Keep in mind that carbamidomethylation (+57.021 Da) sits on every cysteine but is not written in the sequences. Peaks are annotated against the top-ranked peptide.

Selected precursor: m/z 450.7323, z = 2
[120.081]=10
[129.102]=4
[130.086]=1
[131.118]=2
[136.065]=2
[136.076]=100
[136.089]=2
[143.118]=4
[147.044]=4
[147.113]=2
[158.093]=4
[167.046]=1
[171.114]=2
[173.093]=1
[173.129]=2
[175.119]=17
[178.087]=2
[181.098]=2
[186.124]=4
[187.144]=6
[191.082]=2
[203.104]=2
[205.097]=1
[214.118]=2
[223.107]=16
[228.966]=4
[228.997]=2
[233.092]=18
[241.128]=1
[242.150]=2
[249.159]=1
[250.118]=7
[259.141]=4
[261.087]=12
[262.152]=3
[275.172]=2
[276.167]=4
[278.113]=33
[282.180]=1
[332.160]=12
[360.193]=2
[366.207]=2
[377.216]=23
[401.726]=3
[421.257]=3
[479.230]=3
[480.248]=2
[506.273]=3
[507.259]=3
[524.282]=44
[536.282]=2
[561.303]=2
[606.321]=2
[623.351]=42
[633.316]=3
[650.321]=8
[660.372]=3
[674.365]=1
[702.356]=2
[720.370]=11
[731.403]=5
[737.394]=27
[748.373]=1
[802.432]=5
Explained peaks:
mz,ion
175.119,y1+
276.167,y2+
377.216,y3+
524.282,y4+
623.351,y5+
737.394,y6+
278.113,b2+
158.093,y1-NH3+
259.141,y2-NH3+
506.273,y4-H2O+
507.259,y4-NH3+
606.321,y5-NH3+
720.370,y6-NH3+
261.087,b2-NH3+
250.118,a2+
186.124,internal NV-CO
203.104,internal TT
214.118,internal NV
120.081,immonium F
136.076,immonium Y
Peptide candidates:
#1 YNVFTTR 99%
PTMs: none; Monoisotopic mass: 899.4501 Da; Error: -0.1 ppm; Observed mass: 899.450 Da

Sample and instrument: Conditions of this sample: organism: Metallosphaera javensis and Candidatus Micrarchaeota ARM-1; material: whole cells; treatment: co-culture with symbiont ARM-1. Proteolysis was carried out with trypsin. Acquired on Orbitrap Exploris 480 with HCD.